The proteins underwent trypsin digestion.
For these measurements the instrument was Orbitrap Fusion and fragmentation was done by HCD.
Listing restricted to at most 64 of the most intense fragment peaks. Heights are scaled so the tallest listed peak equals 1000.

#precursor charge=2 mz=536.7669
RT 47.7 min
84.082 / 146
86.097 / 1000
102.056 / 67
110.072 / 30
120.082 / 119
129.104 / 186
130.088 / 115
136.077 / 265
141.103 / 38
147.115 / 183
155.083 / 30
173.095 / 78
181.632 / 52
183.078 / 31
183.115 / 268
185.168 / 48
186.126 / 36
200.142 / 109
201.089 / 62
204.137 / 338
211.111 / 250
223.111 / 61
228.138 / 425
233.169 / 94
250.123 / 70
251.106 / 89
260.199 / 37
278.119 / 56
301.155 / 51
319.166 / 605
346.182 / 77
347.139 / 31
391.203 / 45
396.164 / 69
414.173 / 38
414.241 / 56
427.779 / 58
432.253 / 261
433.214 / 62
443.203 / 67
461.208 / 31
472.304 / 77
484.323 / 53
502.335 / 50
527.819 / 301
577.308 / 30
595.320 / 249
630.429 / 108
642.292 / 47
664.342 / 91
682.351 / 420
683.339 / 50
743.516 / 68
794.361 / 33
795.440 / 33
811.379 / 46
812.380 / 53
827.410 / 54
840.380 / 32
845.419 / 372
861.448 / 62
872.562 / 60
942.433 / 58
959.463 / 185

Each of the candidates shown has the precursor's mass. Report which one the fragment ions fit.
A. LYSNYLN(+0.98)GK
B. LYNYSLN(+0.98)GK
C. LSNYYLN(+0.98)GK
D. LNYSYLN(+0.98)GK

D = LNYSYLN(+0.98)GK.

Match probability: 0.99
Fragment assignments: 84.082 is imm K-NH3, 86.097 is imm L/I, 129.104 is y1-H2O, 130.088 is y1-NH3, 136.077 is imm Y, 147.115 is y1, 186.126 is y2-H2O, 200.142 is a2, 204.137 is y2, 211.111 is b2-NH3, 223.111 is int. YS-CO, 228.138 is b2, 250.123 is int. NY-CO, 251.106 is int. YS, 278.119 is int. NY, 301.155 is y3-H2O, 319.166 is y3, 391.203 is b3, 396.164 is int. YSY-H2O, 414.173 is int. YSY, 414.241 is y4-H2O, 432.253 is y4, 461.208 is b4-NH3, 595.320 is y5, 664.342 is y6-H2O, 682.351 is y6, 827.410 is y7-H2O, 845.419 is y7, 942.433 is y8-NH3, 959.463 is y8